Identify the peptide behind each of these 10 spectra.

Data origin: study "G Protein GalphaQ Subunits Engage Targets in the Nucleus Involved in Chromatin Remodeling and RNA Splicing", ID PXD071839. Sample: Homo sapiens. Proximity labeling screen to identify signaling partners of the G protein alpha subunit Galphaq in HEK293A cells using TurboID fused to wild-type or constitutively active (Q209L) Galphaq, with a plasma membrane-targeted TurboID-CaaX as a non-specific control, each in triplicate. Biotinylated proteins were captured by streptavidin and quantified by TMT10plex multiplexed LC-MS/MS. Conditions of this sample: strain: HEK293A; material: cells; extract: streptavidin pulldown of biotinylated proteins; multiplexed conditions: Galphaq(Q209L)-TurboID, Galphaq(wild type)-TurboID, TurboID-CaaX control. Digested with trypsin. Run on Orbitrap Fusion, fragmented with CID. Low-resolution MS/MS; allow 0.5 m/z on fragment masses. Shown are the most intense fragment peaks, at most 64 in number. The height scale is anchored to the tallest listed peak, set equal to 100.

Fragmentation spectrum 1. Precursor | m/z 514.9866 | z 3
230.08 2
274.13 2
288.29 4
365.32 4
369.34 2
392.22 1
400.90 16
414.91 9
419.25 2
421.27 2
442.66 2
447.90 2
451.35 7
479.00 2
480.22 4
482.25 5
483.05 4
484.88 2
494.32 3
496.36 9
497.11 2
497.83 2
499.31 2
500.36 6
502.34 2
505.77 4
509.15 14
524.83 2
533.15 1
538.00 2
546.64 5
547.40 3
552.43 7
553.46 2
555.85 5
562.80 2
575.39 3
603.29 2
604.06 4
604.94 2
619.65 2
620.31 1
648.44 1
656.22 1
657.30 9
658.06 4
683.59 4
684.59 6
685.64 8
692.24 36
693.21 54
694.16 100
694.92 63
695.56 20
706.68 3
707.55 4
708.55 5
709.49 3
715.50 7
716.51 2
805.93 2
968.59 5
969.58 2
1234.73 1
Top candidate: [TMTpro]-NRPGVYTK[TMTpro]
Confidence in the match: highly likely
Modifications: a TMTpro tag on the N-terminus and a TMTpro tag on K8 | Chemical formula: C57[13C]14H117N15[15N]4O18 | Theoretical neutral mass: 1541.9175 Da | Precursor error: +13.2 ppm | Backbone bonds with an ion: 6 of 7 | Order not fixed by the main ion series: P3-G4
Peak assignments:
509.15	parent-H2O+++
414.91	b5++
496.36	b6++
451.35	y1+
552.43	y2+
715.50	y3+
968.59	y6+
365.32	b4++
288.29	b2++
575.39	b2+
484.88	y6++
562.80	y7++
716.51	y3+ isotope
419.25	b1+
969.58	y6+ isotope
553.46	y2+ isotope

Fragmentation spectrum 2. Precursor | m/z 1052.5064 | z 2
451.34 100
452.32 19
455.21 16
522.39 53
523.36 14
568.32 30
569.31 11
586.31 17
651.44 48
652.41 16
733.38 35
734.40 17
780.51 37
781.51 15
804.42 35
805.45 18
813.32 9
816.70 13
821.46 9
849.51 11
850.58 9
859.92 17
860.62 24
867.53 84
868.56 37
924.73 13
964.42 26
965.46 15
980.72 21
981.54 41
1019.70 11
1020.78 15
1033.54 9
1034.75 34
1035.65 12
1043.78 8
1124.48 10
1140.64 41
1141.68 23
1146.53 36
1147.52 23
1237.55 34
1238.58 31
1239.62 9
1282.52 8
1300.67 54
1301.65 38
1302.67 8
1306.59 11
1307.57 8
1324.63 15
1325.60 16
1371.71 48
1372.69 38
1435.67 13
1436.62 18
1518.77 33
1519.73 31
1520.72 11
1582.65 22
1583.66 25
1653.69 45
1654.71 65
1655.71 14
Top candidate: [Acetyl]-TLESIM[Oxidation]AC[Carbamidomethyl]C[Carbamidomethyl]LSEEAK[TMTpro]
Confidence in the match: almost certain
Modifications: acetylation on the N-terminus, oxidation on M6, carbamidomethylation on C8, carbamidomethylation on C9 and a TMTpro tag on K15 | Chemical formula: C80[13C]7H147N19[15N]2O32S3 | Theoretical neutral mass: 2102.9859 Da | Precursor error: +5.9 ppm | Backbone bonds with an ion: 13 of 14 | Protein: Guanine nucleotide-binding protein G(q) subunit alpha (GNAQ, P50148) | Order not fixed by the main ion series: T1-L2
Peak assignments:
451.34	y1+
867.53	y5+
1300.67	y8+
522.39	y2+
651.44	y3+
1371.71	y9+
1653.69	b14+
1140.64	y7+
1372.69	y9+ isotope
1301.65	y8+ isotope
780.51	y4+
868.56	y5+ isotope
733.38	b6+
804.42	b7+
1237.55	b10+
1518.77	y10+
1238.58	b10+ isotope
1519.73	y10+ isotope
568.32	b5-H2O+
964.42	b8+
1583.66	b13+ isotope
1141.68	y7+ isotope
1582.65	b13+
980.72	y6+
452.32	y1+ isotope
805.45	b7+ isotope
859.92	y12++
734.40	b6+ isotope
586.31	b5+
455.21	b4-H2O+
652.41	y3+ isotope
965.46	b8+ isotope
781.51	y4+ isotope
1324.63	b11+
523.36	y2+ isotope
924.73	y13++
816.70	y11++
1435.67	b12-H2O+
849.51	y5-H2O+
569.31	b5-H2O+ isotope
1306.59	b11-H2O+
1124.48	b9+
1307.57	b11-H2O+ isotope
1043.78	parent-H2O++

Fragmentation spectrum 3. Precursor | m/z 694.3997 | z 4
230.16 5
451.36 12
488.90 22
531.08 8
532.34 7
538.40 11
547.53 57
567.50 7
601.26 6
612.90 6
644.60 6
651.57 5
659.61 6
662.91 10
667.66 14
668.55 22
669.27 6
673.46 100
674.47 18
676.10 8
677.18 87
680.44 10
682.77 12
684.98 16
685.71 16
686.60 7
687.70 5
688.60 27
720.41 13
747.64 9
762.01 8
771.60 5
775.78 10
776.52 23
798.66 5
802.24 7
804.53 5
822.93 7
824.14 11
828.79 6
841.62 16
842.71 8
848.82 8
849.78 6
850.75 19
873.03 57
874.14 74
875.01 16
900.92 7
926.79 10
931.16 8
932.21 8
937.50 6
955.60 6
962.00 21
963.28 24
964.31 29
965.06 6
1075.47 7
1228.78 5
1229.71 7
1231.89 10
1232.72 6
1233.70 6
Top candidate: [TMTpro]-RPMASEVPYASGMPIK[TMTpro]K[TMTpro]
Confidence in the match: almost certain
Modifications: a TMTpro tag on the N-terminus, a TMTpro tag on K16 and a TMTpro tag on K17 | Chemical formula: C106[13C]21H211N25[15N]6O32S2 | Theoretical neutral mass: 2773.5804 Da | Precursor error: -3.9 ppm | Backbone bonds with an ion: 9 of 16 | Order not fixed by the main ion series: R1-E6, P14-K16
Peak assignments:
547.53	y4++
488.90	b6++
668.55	b9++
850.75	y10++
684.98	y7++
841.62	b13++ or y10-H2O++
720.41	y8++
451.36	y1+
538.40	b7++
775.78	b12++ or b16+++
747.64	b11++
567.50	y10+++
1075.47	b7+
802.24	y9++
612.90	y5++
955.60	y12-H2O++
937.50	b15-H2O++

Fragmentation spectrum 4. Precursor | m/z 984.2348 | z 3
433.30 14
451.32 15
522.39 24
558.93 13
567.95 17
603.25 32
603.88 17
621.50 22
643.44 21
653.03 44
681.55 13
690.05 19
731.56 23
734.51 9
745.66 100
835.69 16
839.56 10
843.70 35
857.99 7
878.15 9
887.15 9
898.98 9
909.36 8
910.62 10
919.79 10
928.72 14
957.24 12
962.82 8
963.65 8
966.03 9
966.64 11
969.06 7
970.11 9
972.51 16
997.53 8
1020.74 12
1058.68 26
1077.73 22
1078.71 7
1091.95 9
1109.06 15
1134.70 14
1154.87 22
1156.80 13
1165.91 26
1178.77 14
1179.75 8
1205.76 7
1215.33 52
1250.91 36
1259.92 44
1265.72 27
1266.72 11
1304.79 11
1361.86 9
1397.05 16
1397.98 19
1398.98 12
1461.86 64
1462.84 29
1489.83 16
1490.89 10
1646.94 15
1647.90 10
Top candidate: [TMTpro]-QPIPVASHAVGQPVSTGGQTLVAK[TMTpro]
Confidence in the match: almost certain
Modifications: a TMTpro tag on the N-terminus and a TMTpro tag on K24 | Chemical formula: C119[13C]14H222N32[15N]4O38 | Theoretical neutral mass: 2949.6897 Da | Precursor error: -2.4 ppm | Backbone bonds with an ion: 20 of 23 | Protein: Myocardin-related transcription factor B (MRTFB, Q9ULH7) | Order not fixed by the main ion series: P2-I3, P4-V5, P13-V14
Peak assignments:
745.66	b12++
1461.86	y12+
1215.33	b22++
1259.92	y23++
653.03	b10++
1250.91	b23++
843.70	b14++
603.25	b9++
1462.84	y12+ isotope
1265.72	y10+
1165.91	b21++
1058.68	b19++
522.39	y2+
731.56	y12++
1077.73	y8+
1154.87	y21++
621.50	y3+
643.44	b3+
567.95	b8++
1489.83	b12+
835.69	y5+
451.32	y1+
1646.94	y14+
1109.06	b20++
433.30	b1+
1134.70	b8+
1178.77	y9+
928.72	b16-H2O++
681.55	b11++
1156.80	b21-H2O++
957.24	b17-H2O++
1020.74	y7+
1266.72	y10+ isotope
1304.79	b10+
839.56	b5+
910.62	b6+
1647.90	y14+ isotope
1490.89	b12+ isotope
734.51	y4+
878.15	b15-H2O++
1361.86	b11+
887.15	b15++
966.03	b17++
997.53	b7+
963.65	y6+
909.36	y16++
1179.75	y9+ isotope
1078.71	y8+ isotope
1205.76	b9+

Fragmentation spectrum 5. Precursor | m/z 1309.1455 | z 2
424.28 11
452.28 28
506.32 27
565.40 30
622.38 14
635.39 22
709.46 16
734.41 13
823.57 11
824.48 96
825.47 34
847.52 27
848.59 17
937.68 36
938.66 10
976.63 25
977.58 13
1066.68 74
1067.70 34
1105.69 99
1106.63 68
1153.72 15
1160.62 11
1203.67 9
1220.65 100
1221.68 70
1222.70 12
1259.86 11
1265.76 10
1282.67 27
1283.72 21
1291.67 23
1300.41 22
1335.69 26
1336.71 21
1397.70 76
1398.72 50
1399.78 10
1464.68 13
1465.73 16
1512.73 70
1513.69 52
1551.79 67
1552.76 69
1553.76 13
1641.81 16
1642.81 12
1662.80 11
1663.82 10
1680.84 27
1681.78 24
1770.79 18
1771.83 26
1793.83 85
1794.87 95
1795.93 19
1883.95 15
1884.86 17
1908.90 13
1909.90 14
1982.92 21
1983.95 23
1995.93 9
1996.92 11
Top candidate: [TMTpro]-FLGSDLESEDDEELVEAFLR
Confidence in the match: almost certain
Modifications: a TMTpro tag on the N-terminus | Chemical formula: C109[13C]7H178N24[15N]2O42 | Theoretical neutral mass: 2616.2767 Da | Precursor error: -0.1 ppm | Backbone bonds with an ion: 16 of 19 | Protein: Coiled-coil domain-containing protein 8 (CCDC8, Q9H0W5) | Order not fixed by the main ion series: A17-R20
Peak assignments:
1220.65	y10+
1105.69	y9+
824.48	b5+
1794.87	y15+ isotope
1793.83	y15+
1397.70	b10+
1066.68	b7+
1512.73	b11+
1221.68	y10+ isotope
1552.76	y13+ isotope
1106.63	y9+ isotope
1551.79	y13+
1513.69	b11+ isotope
1398.72	b10+ isotope
937.68	b6+
825.47	b5+ isotope
1067.70	b7+ isotope
565.40	b2+
452.28	b1+
506.32	y4+
1282.67	b9+
1680.84	y14+
847.52	y7+
1335.69	y11+
976.63	y8+
1681.78	y14+ isotope
1983.95	b15+ isotope
1300.41	parent-H2O++
635.39	y5+
1336.71	y11+ isotope
1982.92	b15+
1283.72	b9+ isotope
1770.79	b13+
1884.86	b14+ isotope
848.59	y7+ isotope
709.46	b4+
1641.81	b12+
1883.95	b14+
1153.72	b8+
622.38	b3+
1909.90	y16+ isotope
734.41	y6+
1908.90	y16+
977.58	y8+ isotope
1464.68	y12+
1642.81	b12+ isotope
1662.80	y14-H2O+
1996.92	y17+ isotope
424.28	a1+
938.66	b6+ isotope
1663.82	y14-H2O+ isotope
1203.67	y10-NH3+
1995.93	y17+

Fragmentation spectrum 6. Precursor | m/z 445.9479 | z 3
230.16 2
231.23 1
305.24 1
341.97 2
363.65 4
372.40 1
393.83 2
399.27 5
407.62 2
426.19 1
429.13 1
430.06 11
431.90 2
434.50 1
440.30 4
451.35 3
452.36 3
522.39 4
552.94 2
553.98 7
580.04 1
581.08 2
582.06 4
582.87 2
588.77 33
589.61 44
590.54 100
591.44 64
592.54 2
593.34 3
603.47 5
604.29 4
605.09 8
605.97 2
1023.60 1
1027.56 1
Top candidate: [TMTpro]-RPGQAAK[TMTpro]
Confidence in the match: highly likely
Modifications: a TMTpro tag on the N-terminus and a TMTpro tag on K7 | Chemical formula: C46[13C]14H104N14[15N]4O15 | Theoretical neutral mass: 1334.8280 Da | Precursor error: -4.6 ppm | Backbone bonds with an ion: 3 of 6 | Protein: Protein transport protein Sec16A (SEC16A, O15027) | Order not fixed by the main ion series: R1-Q4
Peak assignments:
430.06	y6-NH3++
440.30	parent-H2O+++
522.39	y2+
451.35	y1+
593.34	y3+

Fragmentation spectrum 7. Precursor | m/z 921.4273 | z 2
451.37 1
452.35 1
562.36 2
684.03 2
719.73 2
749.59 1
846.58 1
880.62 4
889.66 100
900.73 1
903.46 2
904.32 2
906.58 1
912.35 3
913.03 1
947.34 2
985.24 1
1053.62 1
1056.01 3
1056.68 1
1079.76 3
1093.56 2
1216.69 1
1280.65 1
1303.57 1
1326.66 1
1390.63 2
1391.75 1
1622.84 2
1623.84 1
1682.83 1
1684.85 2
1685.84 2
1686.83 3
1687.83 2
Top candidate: [TMTpro]-FSSYSQM[Oxidation]ENWSR
Confidence in the match: highly likely
Modifications: a TMTpro tag on the N-terminus and oxidation on M7 | Chemical formula: C74[13C]7H117N19[15N]2O26S | Theoretical neutral mass: 1840.8375 Da | Precursor error: +1.4 ppm | Backbone bonds with an ion: 1 of 11 | Protein: Plakophilin-1 (PKP1, Q13835) | Order not fixed by the main ion series: F1-E8, N9-R12
Peak assignments:
912.35	parent-H2O++
562.36	y4+
1280.65	b8+

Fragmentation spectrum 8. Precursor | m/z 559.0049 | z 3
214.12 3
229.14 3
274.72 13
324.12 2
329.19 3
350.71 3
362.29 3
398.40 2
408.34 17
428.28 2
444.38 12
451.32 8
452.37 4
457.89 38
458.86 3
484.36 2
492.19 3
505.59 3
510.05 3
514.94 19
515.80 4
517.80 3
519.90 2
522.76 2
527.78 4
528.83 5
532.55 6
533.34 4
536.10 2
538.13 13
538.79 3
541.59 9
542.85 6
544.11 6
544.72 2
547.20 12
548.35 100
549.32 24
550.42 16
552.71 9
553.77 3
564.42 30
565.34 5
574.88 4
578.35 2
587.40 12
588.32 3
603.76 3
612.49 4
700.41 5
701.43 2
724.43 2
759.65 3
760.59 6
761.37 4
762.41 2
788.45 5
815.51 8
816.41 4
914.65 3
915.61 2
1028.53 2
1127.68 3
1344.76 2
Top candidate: [TMTpro]-GPQIDVNVPK[TMTpro]
Confidence in the match: almost certain
Modifications: a TMTpro tag on the N-terminus and a TMTpro tag on K10 | Chemical formula: C63[13C]14H129N15[15N]4O21 | Theoretical neutral mass: 1673.9962 Da | Precursor error: -2.0 ppm | Backbone bonds with an ion: 8 of 9 | Protein: Protein AHNAK2 (AHNAK2, Q8IVF2) | Order not fixed by the main ion series: P2-Q3
Peak assignments:
548.35	y2+
457.89	b6++
564.42	b8++
549.32	y2+ isotope
514.94	b7++
408.34	b5++
274.72	y2++
587.40	b3+
815.51	b5+
451.32	y1+
700.41	b4+
816.41	b5+ isotope
362.29	b1+
914.65	b6+
588.32	b3+ isotope
1127.68	b8+
701.43	b4+ isotope
915.61	b6+ isotope
1028.53	b7+

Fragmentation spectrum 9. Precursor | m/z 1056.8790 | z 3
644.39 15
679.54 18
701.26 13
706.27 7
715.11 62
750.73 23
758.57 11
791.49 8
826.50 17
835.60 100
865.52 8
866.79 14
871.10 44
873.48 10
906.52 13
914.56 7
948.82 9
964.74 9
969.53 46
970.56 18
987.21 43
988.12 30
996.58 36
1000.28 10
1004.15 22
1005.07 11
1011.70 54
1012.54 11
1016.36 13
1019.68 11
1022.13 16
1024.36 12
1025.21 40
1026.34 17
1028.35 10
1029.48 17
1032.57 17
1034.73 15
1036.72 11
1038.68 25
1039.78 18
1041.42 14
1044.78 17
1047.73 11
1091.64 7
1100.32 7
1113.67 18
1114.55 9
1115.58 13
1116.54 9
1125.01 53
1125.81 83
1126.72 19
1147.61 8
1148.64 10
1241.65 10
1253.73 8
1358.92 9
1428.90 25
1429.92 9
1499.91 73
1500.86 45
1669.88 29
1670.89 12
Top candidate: [TMTpro]-ALQAGQLENQAAPDDTQGSPDLGAVELR
Confidence in the match: highly likely
Modifications: a TMTpro tag on the N-terminus | Chemical formula: C127[13C]7H219N37[15N]2O49 | Theoretical neutral mass: 3167.6019 Da | Precursor error: +4.2 ppm | Backbone bonds with an ion: 9 of 27 | Protein: Serine/threonine-protein kinase N1 (PKN1, Q16512) | Order not fixed by the main ion series: A1-Q6, L7-E8, N9-Q10, P13-T16, G18-S19, P20-L22, G23-R28
Peak assignments:
835.60	y16++
1499.91	b12+
715.11	b11++
969.53	y9+
1500.86	b12+ isotope
871.10	y17++
1669.88	y16+
1428.90	b11+
1113.67	y11+
826.50	y16-H2O++
644.39	y6+
1115.58	b8+
906.52	y18++
1670.89	y16+ isotope
1148.64	y22++
873.48	b6+
1429.92	b11+ isotope
964.74	b16++
1114.55	y11+ isotope
1116.54	b8+ isotope
1091.64	b19-H2O++

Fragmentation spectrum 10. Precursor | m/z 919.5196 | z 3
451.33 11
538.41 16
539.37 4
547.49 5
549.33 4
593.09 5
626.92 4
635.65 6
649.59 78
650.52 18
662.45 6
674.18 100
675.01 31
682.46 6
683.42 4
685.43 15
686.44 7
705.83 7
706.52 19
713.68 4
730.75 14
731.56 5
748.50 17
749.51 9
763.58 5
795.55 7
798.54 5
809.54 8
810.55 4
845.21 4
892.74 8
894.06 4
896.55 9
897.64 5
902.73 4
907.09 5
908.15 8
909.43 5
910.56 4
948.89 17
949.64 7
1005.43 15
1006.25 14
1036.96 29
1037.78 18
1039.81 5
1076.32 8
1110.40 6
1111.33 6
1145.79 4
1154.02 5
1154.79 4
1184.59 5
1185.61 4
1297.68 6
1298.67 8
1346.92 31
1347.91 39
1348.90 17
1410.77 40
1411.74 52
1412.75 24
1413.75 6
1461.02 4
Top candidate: [TMTpro]-DYVLDC[Carbamidomethyl]NILPPLLQLFSK[TMTpro]
Confidence in the match: almost certain
Modifications: a TMTpro tag on the N-terminus, carbamidomethylation on C6 and a TMTpro tag on K18 | Chemical formula: C116[13C]14H208N24[15N]4O34S | Theoretical neutral mass: 2755.5480 Da | Precursor error: -4.0 ppm | Backbone bonds with an ion: 10 of 17 | Protein: Importin subunit alpha-5 (KPNA1, P52294) | Order not fixed by the main ion series: D1-V3, D5-N7, P10-L12, L13-Q14
Peak assignments:
674.18	y9++
649.59	b8++
1410.77	b9+
1346.92	y9+
1036.96	b15++
538.41	y2+
685.43	y3+
730.75	y10++
451.33	y1+
705.83	b9++
686.44	y3+ isotope
795.55	b4+
1297.68	b8+
682.46	b3+
1039.81	y6+
798.54	y4+
907.09	b13-H2O++
1184.59	b7+
1185.61	b7+ isotope
539.37	y2+ isotope